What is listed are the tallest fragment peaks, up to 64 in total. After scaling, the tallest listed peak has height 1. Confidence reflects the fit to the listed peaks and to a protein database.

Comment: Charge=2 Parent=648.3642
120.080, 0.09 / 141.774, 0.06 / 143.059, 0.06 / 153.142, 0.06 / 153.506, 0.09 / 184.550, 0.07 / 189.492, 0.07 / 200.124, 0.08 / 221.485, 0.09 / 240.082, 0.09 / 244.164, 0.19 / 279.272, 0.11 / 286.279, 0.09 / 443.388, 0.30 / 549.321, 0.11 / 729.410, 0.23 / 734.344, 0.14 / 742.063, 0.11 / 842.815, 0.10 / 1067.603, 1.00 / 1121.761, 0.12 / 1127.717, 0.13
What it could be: {"VEPAGITAEALPK": "90%"}
Modifications: none | Monoisotopic mass: 1294.7133 Da | Mass error: +0.4 ppm | Explained intensity: 42% | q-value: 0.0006 | Residues whose order the peaks leave open: V1-E2, P3-I6, T7-L11, P12-K13
Matched peaks:
120.080, 0.09 <?> / 141.774, 0.06 <?> / 143.059, 0.06 <?> / 153.142, 0.06 <?> / 153.506, 0.09 <?> / 184.550, 0.07 <?> / 189.492, 0.07 <?> / 200.124, 0.08 <?> / 221.485, 0.09 <?> / 240.082, 0.09 <?> / 244.164, 0.19 <y2> / 279.272, 0.11 <?> / 286.279, 0.09 <?> / 443.388, 0.30 <?> / 549.321, 0.11 <?> / 729.410, 0.23 <y7> / 734.344, 0.14 <?> / 742.063, 0.11 <?> / 842.815, 0.10 <?> / 1067.603, 1.00 <y11> / 1121.761, 0.12 <?> / 1127.717, 0.13 <?>

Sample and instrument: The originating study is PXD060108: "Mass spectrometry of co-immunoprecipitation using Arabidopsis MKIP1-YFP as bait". Sample origin: Arabidopsis thaliana. Recorded for this sample: strain: Col-0; extract: anti-YFP co-immunoprecipitate. Protease: trypsin. The instrument in this experiment was Q Exactive. These are deconvoluted peaks, so an ion of higher charge, the precursor included, can appear at its 1+ m/z.